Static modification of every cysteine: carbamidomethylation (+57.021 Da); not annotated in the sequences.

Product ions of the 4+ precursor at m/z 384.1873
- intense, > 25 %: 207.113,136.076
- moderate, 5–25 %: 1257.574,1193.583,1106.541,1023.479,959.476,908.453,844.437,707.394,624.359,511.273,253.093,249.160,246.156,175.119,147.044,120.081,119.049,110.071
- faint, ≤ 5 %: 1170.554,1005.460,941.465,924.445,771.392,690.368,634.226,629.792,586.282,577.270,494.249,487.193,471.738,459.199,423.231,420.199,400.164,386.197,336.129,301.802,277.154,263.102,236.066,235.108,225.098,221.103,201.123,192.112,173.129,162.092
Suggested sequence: YLSFDHM(ox)LQHAR (confidence 0.99)
PTMs: oxidation on M7 | Elemental formula: C68H100N20O19S | Theoretical neutral mass: 1532.7194 Da | Intensity explained: 82% | Bonds covered: 9 of 11 | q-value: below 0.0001 | Source protein: Peptide hydrolase (SMACR_01126, A0A8S8ZU21) | Protein positions: 367-378 | Species: Sordaria macrospora | Neutral mass: 1532.720 Da
Peak identities: 136.076 is immonium Y | 207.113 is SF-CO internal | 249.160 is a(2) | 707.394 is y(6)-CH4SO | 110.071 is immonium H | 624.359 is y(5) | 120.081 is immonium F | 1193.583 is y(10)-CH4SO | 246.156 is y(2) | 959.476 is y(8)-CH4SO | 175.119 is y(1) | 253.093 is DH internal | 908.453 is y(7) | 511.273 is y(4) | 1257.574 is y(10) | 771.392 is y(6) | 1170.554 is y(9) | 173.129 is LS-CO internal | 235.108 is SF internal | 225.098 is DH-CO internal | 494.249 is y(4)-NH3 | 487.193 is SFDH internal | 277.154 is b(2) | 201.123 is LS internal | 192.112 is y(3)++ | 1005.460 is b(8)-H2O | 400.164 is FDH internal | 263.102 is FD internal | 577.270 is y(9)-NH3++ | 386.197 is y(6)++

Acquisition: The analysed material came from Sordaria macrospora. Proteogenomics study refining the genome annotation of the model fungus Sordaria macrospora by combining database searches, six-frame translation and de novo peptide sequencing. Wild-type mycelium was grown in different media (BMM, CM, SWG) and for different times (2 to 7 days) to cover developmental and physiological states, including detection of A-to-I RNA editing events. Enzymatic digestion was performed using trypsin.